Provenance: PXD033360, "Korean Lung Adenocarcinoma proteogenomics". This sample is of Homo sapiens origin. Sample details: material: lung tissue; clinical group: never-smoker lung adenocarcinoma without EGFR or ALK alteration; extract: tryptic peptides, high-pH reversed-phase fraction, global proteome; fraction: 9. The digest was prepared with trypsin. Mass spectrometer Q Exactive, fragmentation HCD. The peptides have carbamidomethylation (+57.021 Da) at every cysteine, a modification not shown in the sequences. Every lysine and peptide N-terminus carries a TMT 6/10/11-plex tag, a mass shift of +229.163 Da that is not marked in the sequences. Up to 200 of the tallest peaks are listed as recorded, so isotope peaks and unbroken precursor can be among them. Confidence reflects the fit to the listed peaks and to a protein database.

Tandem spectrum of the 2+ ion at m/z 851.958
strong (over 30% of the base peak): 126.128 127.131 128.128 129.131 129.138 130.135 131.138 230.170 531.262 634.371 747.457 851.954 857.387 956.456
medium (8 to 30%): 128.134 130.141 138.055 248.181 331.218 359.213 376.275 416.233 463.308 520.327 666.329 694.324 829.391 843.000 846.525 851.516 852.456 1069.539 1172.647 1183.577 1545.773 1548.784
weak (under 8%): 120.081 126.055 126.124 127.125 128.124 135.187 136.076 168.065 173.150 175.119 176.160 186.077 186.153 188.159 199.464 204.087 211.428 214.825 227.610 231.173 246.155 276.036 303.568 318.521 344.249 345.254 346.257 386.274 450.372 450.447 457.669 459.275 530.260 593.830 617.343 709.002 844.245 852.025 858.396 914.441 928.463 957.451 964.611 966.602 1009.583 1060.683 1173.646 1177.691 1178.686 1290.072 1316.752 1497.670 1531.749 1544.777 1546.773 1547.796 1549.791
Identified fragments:
mz,ion
376.275,y1
463.308,y2
520.327,y3
634.371,y4
747.457,y5
846.525,y6
1009.583,y7
1172.647,y8
359.213,b1
416.233,b2
531.262,b3
694.324,b4
857.387,b5
956.456,b6
1069.539,b7
1183.577,b8
617.343,y4-NH3
331.218,a1
666.329,a4
829.391,a5
928.463,a6
851.954,parent^2
136.076,Y immonium
230.170,whole tag
126.124,reporter
126.128,reporter
127.125,reporter
127.131,reporter
128.124,reporter
128.128,reporter
128.134,reporter
129.131,reporter
129.138,reporter
130.135,reporter
130.141,reporter
131.138,reporter
231.173,whole tag+i
852.456,parent^2+i
858.396,b5+i
957.451,b6+i
1173.646,y8+i
Best candidate: EGDYYVLNGSK [almost certain]
Modifications: only the fixed ones | Chemical formula: C71[13C]8H121N15[15N]2O24 | Calculated monoisotopic mass: 1701.8979 Da | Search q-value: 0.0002 | From protein: Short/branched chain specific acyl-CoA dehydrogenase, mitochondrial (ACADSB, P45954) | Protein positions: 195-205 | Species: Homo sapiens | Neutral mass: 1701.901 Da